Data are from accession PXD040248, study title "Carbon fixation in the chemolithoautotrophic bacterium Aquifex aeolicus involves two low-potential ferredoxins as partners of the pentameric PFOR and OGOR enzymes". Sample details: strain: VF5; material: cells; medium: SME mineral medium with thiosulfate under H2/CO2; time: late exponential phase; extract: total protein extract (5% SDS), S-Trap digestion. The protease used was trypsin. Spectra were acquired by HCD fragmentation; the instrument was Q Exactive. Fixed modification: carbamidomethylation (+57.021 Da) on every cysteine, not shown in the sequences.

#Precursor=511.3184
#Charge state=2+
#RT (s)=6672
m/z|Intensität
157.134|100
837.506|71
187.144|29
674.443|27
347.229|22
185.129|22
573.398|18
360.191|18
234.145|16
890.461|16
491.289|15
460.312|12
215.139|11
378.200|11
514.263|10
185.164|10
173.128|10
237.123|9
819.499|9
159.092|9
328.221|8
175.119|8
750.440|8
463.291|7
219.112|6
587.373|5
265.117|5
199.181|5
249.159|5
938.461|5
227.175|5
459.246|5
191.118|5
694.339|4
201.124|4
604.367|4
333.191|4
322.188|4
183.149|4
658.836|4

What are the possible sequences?
AIYTLILSK, 0.99

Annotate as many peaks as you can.
a(2) (157.134), int(LS-CO) (173.128), b(2) (185.129), int(TL-CO) (187.144), int(LI-CO) (199.181), int(LS) (201.124), int(TL) (215.139), int(LI) (227.175), y(2) (234.145), int(YT-CO) (237.123), int(YT) (265.117), int(TLI) (328.221), y(3) (347.229), int(IYT-H2O) (360.191), int(IYT) (378.200), y(4) (460.312), int(IYTL) (491.289), y(5) (573.398), y(6) (674.443), y(7)-H2O (819.499), y(7) (837.506)

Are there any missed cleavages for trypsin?
No missed sites.

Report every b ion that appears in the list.
b2.